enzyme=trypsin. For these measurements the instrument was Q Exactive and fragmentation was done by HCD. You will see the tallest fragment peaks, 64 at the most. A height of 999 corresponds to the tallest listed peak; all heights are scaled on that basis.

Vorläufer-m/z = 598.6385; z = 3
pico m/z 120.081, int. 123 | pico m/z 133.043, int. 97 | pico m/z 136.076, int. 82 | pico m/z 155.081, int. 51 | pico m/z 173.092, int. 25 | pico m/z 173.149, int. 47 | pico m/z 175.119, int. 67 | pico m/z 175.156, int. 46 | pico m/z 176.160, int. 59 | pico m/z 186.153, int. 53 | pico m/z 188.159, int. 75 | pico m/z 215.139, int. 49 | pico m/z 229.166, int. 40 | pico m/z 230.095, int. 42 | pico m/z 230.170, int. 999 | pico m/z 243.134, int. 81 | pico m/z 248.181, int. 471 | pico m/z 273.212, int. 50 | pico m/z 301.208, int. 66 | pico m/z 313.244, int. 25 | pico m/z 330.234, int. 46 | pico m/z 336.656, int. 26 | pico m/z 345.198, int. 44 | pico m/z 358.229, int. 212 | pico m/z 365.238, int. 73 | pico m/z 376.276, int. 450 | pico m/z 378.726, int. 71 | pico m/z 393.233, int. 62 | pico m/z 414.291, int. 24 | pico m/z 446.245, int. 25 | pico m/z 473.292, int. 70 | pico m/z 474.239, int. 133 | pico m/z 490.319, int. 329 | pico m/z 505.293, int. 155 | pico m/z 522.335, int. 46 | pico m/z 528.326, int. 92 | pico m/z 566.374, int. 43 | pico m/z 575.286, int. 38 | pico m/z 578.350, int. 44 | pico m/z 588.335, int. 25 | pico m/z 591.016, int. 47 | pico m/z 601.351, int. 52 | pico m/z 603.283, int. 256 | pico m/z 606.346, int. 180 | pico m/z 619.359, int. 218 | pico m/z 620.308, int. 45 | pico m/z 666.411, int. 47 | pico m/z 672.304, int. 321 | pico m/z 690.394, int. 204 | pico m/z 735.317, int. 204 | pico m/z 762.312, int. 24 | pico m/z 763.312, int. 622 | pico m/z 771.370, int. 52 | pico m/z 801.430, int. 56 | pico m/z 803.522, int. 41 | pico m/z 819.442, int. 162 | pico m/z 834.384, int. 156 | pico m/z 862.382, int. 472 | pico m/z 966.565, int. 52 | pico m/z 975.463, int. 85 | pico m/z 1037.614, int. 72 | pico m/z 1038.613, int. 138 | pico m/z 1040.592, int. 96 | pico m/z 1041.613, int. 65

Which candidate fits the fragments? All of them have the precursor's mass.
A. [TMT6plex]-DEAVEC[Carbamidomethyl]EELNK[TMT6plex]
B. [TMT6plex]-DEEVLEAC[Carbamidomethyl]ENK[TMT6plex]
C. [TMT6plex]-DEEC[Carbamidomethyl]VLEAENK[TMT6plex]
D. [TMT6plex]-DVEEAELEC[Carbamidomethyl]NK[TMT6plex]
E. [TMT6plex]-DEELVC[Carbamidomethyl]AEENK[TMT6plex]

Result: C, [TMT6plex]-DEEC[Carbamidomethyl]VLEAENK[TMT6plex].

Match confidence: very strong, 99%
Labelled peaks: {"133.04": "imm C(cam)", "230.17": "whole tag", "345.20": "b1", "376.28": "y1", "446.25": "a2", "473.29": "y2-NH3", "474.24": "b2", "490.32": "y2", "575.29": "a3", "601.35": "y3-H2O", "603.28": "b3", "619.36": "y3", "690.39": "y4", "735.32": "a4", "763.31": "b4", "801.43": "y5-H2O", "819.44": "y5", "834.38": "a5", "862.38": "b5", "975.46": "b6"}